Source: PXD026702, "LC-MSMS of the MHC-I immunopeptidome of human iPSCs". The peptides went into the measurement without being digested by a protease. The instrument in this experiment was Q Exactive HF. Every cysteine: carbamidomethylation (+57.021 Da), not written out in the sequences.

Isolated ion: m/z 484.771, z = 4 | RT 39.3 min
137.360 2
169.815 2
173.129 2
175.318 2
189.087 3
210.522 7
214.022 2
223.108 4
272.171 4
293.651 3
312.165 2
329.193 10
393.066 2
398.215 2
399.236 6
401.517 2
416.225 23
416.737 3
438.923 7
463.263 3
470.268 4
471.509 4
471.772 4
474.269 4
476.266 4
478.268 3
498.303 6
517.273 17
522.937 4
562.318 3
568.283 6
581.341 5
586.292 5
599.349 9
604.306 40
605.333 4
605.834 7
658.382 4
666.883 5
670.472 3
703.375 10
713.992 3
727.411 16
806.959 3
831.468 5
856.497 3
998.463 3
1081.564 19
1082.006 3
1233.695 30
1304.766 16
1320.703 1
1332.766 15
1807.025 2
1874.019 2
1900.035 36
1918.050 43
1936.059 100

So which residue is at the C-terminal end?
R (arginine).

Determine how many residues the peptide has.
Its length is 17 residues.

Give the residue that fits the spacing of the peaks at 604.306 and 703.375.
The gap equals 99.069 and corresponds to valine (V), which has a residue mass of 99.068.

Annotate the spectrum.
272.171: y2
329.193: y3
416.225: y4
517.273: y5
604.306: y6
703.375: y7
831.468: y8
1081.564: y10
605.333: y11²⁺
1807.025: y16
399.236: b3
498.303: b4
599.349: b5
727.411: b6
471.772: b8²⁺
1233.695: b10
1332.766: b11
666.883: b11²⁺
312.165: y3-NH3
398.215: y4-H2O
586.292: y6-H2O
293.651: y6-H2O²⁺
1320.703: y12-NH3
581.341: b5-H2O
463.263: b8-NH3²⁺
1304.766: a11
1936.059: precursor
189.087: int. ST
478.268: int. SYKV

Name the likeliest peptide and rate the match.
(ac)-SIRVTQKSYKVSTSGPR
Certainty: 99%

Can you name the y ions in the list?
y2, y3, y4, y5, y6, y7, y8, y10, y11 and y16.

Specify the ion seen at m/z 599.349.
You are looking at b5 at m/z 599.349, which corresponds to the first 5 residues (SIRVT), charge 1+.

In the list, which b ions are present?
b3, b4, b5, b6, b8, b10 and b11.